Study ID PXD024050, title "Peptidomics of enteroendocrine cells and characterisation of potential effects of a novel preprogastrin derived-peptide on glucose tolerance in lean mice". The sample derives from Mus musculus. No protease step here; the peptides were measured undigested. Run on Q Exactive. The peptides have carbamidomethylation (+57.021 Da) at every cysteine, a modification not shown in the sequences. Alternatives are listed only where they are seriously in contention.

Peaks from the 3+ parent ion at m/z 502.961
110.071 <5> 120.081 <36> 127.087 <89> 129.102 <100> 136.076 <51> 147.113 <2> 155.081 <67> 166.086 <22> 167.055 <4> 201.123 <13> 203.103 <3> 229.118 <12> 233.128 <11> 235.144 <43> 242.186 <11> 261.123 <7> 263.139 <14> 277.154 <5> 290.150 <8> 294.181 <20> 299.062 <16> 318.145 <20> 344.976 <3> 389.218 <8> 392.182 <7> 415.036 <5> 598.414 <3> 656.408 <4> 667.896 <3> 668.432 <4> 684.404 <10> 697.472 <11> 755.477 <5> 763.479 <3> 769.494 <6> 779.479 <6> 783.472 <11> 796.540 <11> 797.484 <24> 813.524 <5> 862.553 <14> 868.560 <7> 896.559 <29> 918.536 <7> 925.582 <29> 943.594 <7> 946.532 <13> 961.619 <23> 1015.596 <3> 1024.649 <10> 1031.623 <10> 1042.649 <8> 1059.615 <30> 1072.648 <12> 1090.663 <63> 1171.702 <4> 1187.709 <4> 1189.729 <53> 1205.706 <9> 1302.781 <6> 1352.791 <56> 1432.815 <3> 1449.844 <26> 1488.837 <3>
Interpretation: GPYVEVVRTVLKF (prob. 0.99)
Modified residues: none | Molecular formula: C72H115N17O18 | Theoretical neutral mass: 1505.8606 Da | Intensity explained: 62% | Backbone bonds with an ion: 9 of 12 | From protein: Glutathione S-transferase A4 (Gsta4, P24472) | Organism: Mus musculus | Observed mass: 1505.861 Da | Stretches of unproven order: R8-L11
Labelled peaks: y1 +F = 166.086, y2 +K = 294.181, y6 = 763.479, y7 +V = 862.553, y8 +V = 961.619, y9 +E = 1090.663, y10 +V = 1189.729, y11 +Y = 1352.791, y12 +P = 1449.844, b2 +GP = 155.081, b3 +Y = 318.145, y2-NH3 = 277.154, y9-H2O = 1072.648, y11-H2O++ = 667.896, y12-NH3 = 1432.815, a2 = 127.087, a3 = 290.150, internal TV = 201.123, internal VE = 229.118, internal PY-CO = 233.128, internal YV-CO = 235.144, internal LK = 242.186, internal PY = 261.123, internal YV = 263.139, internal YVE = 392.182, imm F = 120.081, imm Y = 136.076